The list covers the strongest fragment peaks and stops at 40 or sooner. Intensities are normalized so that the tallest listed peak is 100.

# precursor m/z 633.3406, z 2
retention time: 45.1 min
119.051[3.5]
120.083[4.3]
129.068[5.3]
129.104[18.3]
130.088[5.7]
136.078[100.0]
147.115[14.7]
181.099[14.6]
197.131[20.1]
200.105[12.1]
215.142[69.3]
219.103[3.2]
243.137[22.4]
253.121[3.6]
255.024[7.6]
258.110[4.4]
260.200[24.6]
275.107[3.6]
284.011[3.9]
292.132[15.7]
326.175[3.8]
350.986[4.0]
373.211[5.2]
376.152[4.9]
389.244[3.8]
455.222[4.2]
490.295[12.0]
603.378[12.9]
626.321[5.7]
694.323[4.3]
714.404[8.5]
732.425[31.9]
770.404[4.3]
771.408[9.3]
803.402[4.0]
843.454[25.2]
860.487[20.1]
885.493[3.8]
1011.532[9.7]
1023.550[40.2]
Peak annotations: 129.104 = y1-H2O | 130.088 = y1-NH3 | 136.078 = imm. Y | 147.115 = y1 | 215.142 = a2 | 243.137 = b2 | 258.110 = int. QE | 260.200 = y2 | 292.132 = int. YQ | 389.244 = y3 | 490.295 = y4 | 603.378 = y5 | 732.425 = y6 | 843.454 = y7-NH3 | 860.487 = y7 | 1023.550 = y8
Ranked matches:
- EIYQELTQ[Deamidated]LK - 99%
Elemental formula: C57H92N12O20
Calculated mass: 1264.6551 Da
Bond coverage: 8 of 9
Residues the ladder does not order: E1-I2

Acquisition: The analysed material came from Homo sapiens. Fragmentation | HCD.